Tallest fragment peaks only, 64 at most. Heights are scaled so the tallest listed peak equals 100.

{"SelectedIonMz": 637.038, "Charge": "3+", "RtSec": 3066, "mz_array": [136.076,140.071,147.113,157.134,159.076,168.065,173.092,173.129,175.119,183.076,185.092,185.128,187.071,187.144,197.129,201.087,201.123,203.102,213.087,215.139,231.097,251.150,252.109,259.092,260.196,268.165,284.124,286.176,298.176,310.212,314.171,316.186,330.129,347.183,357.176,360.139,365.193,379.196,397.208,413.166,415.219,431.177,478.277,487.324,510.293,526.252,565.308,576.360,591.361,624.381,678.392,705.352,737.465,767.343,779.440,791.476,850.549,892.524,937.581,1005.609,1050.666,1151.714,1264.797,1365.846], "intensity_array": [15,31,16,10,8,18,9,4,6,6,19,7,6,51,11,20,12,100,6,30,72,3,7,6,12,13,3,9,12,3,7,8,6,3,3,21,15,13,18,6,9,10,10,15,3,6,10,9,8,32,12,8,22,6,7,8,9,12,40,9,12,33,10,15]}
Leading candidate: TEEAITITLSLLHNILK - 0.99
Formula: C86H149N21O27 | Intensity explained: 76% | Bond coverage: 15 of 16 | Source protein: RNA methyltransferase, putative (PF3D7_1432500, Q8ILD7) | Residues: 428-444 | Order not shown by the fragments: T1-E2
Fragment assignments:
147.113	y1
260.196	y2
187.144	y3^2
487.324	y4
624.381	y5
737.465	y6
850.549	y7
937.581	y8
1050.666	y9
1151.714	y10
576.360	y10^2
1264.797	y11
1365.846	y12
231.097	b2
360.139	b3
431.177	b4
213.087	b2-18
413.166	b4-18
526.252	b5-18
203.102	a2
157.134	internal AI-28
173.092	internal EA-28
173.129	internal LS-28
183.076	internal EA-18
185.128	internal AI
197.129	internal IT-18
201.087	internal EA
201.123	internal LS
215.139	internal IT
251.150	internal LH
252.109	internal HN
259.092	internal EE
268.165	internal AIT-18
286.176	internal AIT
298.176	internal TIT-18
314.171	internal EAI
316.186	internal TIT
330.129	internal EEA
365.193	internal LHN
415.219	internal EAIT
478.277	internal LLHN

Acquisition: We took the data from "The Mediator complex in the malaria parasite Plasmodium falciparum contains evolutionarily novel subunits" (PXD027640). Sample origin: Plasmodium falciparum 3D7. Sample conditions: strain: 3D7; genotype: PfMed31 HA-tagged; treatment: bait: PfMed31-HA. Proteins were digested with trypsin. Instrument | Q Exactive.